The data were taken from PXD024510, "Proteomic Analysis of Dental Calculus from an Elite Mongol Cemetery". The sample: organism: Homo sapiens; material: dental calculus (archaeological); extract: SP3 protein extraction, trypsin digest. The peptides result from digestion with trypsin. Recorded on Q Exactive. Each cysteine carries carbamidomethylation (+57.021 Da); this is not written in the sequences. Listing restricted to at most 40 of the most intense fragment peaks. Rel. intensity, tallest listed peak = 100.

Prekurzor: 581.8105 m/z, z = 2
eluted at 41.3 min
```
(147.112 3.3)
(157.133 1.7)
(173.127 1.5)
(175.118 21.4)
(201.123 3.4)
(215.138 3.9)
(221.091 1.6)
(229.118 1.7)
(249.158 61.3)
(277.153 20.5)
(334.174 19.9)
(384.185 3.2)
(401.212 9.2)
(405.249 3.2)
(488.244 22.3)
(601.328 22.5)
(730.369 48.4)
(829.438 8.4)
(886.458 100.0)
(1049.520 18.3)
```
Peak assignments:
* 886.458 = y8
* 249.158 = a2
* 730.369 = y6
* 601.328 = y5
* 488.244 = y4
* 175.118 = y1
* 277.153 = b2
* 334.174 = b3
* 1049.520 = y9
* 401.212 = y3
* 829.438 = y7
* 201.123 = LS internal
* 384.185 = y3-NH3
* 229.118 = VE internal
* 221.091 = YG internal
* 173.127 = LS-CO internal
Sequence: IYGVELSPER (0.99)
Elemental formula: C52H83N13O17
Theoretical neutral mass: 1161.6030 Da
Precursor mass error: +3.0 ppm
Intensity explained: 97%
Bond coverage: 8 of 9
Observed mass: 1161.606 Da